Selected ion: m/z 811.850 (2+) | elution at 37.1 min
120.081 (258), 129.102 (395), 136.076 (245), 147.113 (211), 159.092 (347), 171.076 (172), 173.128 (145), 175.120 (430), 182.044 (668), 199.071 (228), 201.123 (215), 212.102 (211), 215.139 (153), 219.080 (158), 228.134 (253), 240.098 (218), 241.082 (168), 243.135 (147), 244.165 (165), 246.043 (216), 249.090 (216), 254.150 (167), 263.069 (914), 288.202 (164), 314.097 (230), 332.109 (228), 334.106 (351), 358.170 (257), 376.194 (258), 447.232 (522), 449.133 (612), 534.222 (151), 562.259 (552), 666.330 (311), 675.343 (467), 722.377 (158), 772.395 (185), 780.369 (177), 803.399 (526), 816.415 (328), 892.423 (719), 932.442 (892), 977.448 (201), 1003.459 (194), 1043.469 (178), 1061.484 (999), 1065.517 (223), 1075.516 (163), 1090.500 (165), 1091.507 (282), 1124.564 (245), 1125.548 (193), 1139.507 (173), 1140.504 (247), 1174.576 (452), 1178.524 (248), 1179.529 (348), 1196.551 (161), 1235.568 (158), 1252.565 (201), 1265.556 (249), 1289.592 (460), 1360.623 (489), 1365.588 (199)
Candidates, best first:
1. DM[Oxidation]ADLEEQLDASNR | 0.99
Calculated mass: 1621.6890 Da
Matched intensity: 45%
Specificity: one end was not made by the enzyme
Order not fixed by the main ion series: D1-M2, S12-N13
What each peak is: y(1)+ at 175.120, b(2)-CH4SO+ at 199.071, int(LE-CO) at 215.139, int(M[Oxidation]A) at 219.080, int(LE) at 243.135, b(2)+ at 263.069, b(3)+ at 334.106, y(3)+ at 376.194, y(4)+ at 447.232, b(4)+ at 449.133, y(5)+ at 562.259, y(6)+ at 675.343, y(7)+ at 803.399, y(8)+ at 932.442, y(9)-H2O+ at 1043.469, y(9)+ at 1061.484, y(10)+ at 1174.576, y(11)+ at 1289.592, y(12)+ at 1360.623

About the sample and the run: enzyme=trypsin. Fragmentation was done with HCD.